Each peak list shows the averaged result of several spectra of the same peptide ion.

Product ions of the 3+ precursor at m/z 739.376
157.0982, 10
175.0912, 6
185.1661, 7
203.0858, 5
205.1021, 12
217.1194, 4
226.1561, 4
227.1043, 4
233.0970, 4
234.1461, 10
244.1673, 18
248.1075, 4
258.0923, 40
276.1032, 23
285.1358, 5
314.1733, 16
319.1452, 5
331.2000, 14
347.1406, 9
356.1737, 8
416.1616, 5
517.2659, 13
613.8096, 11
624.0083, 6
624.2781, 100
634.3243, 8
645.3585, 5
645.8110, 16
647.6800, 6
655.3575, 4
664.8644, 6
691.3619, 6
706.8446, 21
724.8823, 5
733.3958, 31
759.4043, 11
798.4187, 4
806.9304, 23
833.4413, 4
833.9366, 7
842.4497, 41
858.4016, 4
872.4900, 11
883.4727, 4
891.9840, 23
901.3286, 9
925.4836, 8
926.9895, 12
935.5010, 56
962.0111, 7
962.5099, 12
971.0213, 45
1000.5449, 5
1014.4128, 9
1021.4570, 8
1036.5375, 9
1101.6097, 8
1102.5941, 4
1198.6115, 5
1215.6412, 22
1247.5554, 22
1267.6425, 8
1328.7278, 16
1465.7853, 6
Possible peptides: {"GSMASVAFHLNTQLNKGESPK": 0.99}
Mods: none | Monoisotopic mass: 2215.1056 Da | Intensity explained: 66% | Backbone bonds with an ion: 16 of 20 | Stretches of unproven order: G1-S2, N11-T12, G17-E18, P20-K21
Marked peaks: y_3-H2O 2+ at 157.0982; internal MA-CO at 175.0912; internal MA at 203.0858; y_2-H2O at 226.1561; y_2 at 244.1673; a_3 at 248.1075; b_3-H2O at 258.0923; b_3 at 276.1032; internal FH at 285.1358; y_3-NH3 at 314.1733; a_4 at 319.1452; y_3 at 331.2000; b_4 at 347.1406; internal AFH at 356.1737; b_5-H2O at 416.1616; y_5 at 517.2659; y_6 at 645.3585; y_18 3+ at 647.6800; y_12 2+ at 664.8644; y_19 3+ at 691.3619; y_13-NH3 2+ at 724.8823; y_13 2+ at 733.3958; y_7 at 759.4043; y_14-NH3 2+ at 798.4187; y_14 2+ at 806.9304; y_15-H2O 2+ at 833.4413; y_15-NH3 2+ at 833.9366; y_15 2+ at 842.4497; y_8 at 872.4900; y_16-NH3 2+ at 883.4727; y_16 2+ at 891.9840; y_17-NH3 2+ at 926.9895; y_17 2+ at 935.5010; y_18-H2O 2+ at 962.0111; y_18-NH3 2+ at 962.5099; y_18 2+ at 971.0213; y_9 at 1000.5449; y_19 2+ at 1036.5375; y_11 at 1215.6412; y_12 at 1328.7278; y_13 at 1465.7853

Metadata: Sampled organism(s): Escherichia coli. The peptide ions were fragmented by HCD.